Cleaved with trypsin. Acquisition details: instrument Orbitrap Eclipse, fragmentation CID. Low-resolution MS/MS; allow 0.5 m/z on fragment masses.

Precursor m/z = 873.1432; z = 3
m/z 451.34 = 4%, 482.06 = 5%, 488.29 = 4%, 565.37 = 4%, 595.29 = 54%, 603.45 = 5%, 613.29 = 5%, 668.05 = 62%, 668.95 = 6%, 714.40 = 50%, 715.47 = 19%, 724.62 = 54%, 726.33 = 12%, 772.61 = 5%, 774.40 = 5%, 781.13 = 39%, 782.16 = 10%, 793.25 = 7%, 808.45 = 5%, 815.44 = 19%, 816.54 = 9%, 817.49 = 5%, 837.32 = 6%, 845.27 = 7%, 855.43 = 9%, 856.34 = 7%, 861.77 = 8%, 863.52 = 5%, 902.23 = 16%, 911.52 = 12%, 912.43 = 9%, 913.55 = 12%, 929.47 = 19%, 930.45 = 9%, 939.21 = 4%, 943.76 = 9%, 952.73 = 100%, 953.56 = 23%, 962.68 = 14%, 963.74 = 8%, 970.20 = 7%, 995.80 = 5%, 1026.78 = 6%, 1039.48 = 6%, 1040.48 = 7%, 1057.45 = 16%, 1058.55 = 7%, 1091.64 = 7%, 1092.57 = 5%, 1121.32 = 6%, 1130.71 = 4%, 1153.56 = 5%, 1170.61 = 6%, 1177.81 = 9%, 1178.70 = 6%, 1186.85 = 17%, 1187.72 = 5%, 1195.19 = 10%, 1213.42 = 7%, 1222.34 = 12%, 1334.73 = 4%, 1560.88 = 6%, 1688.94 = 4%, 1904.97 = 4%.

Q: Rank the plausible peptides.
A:
  (+304.21)-GIQFLVENELLQNTPEEIAR (secure, 99%)

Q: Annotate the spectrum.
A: 488.29 = y4; 714.40 = y6; 815.44 = y7; 929.47 = y8; 1057.45 = y9; 1170.61 = y10; 603.45 = b3; 863.52 = b5; 962.68 = b6; 1091.64 = b7; 1334.73 = b9; 668.05 = b9(2+); 724.62 = b10(2+); 1560.88 = b11; 781.13 = b11(2+); 1688.94 = b12; 902.23 = b13(2+); 952.73 = b14(2+); 1186.85 = b18(2+); 1222.34 = b19(2+); 911.52 = y8-H2O; 1039.48 = y9-H2O; 1040.48 = y9-NH3; 1153.56 = y10-NH3; 943.76 = b14-H2O(2+); 1121.32 = b17-H2O(2+); 1177.81 = b18-H2O(2+); 715.47 = y6+i; 816.54 = y7+i; 930.45 = y8+i; 963.74 = b6+i; 1058.55 = y9+i; 1092.57 = b7+i

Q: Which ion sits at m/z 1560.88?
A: The m/z 1560.88 peak is b11, meaning the first 11 residues (GIQFLVENELL), charge 1+.

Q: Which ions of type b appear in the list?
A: b3, b5, b6, b7, b9, b10, b11, b12, b13, b14, b18 and b19.